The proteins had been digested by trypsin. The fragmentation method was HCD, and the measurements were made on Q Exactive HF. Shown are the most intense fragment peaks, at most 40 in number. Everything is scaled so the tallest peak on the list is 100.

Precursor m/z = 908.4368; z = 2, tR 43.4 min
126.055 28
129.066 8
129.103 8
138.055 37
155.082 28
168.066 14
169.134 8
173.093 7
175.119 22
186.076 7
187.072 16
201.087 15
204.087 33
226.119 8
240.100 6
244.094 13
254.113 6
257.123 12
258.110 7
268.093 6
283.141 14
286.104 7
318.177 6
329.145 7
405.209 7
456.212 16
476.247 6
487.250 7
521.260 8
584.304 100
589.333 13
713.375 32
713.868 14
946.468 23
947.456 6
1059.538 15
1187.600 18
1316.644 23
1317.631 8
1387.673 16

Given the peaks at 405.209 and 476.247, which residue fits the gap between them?
Taking the difference yields 71.038, in agreement with alanine (A), residue mass 71.037.

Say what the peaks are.
155.082 is b2-H2O, 173.093 is b2, 175.119 is y1, 283.141 is b3-H2O, 329.145 is int(QAE), 405.209 is y3, 476.247 is y4, 589.333 is y5, 946.468 is y8, 1059.538 is y9, 1187.600 is y10, 1316.644 is y11, 1387.673 is y12

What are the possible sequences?
ATQQAEQLNNELATER
Confidence: 0.99

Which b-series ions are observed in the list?
b2.

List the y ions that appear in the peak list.
y1, y3, y4, y5, y8, y9, y10, y11 and y12.

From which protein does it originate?
Myosin heavy chain 11 (MYH11, A0ABI7XLU1), residues 1769 to 1784.

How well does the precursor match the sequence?
Taking 908.4452 as the calculated m/z, the error equals -9.3 ppm.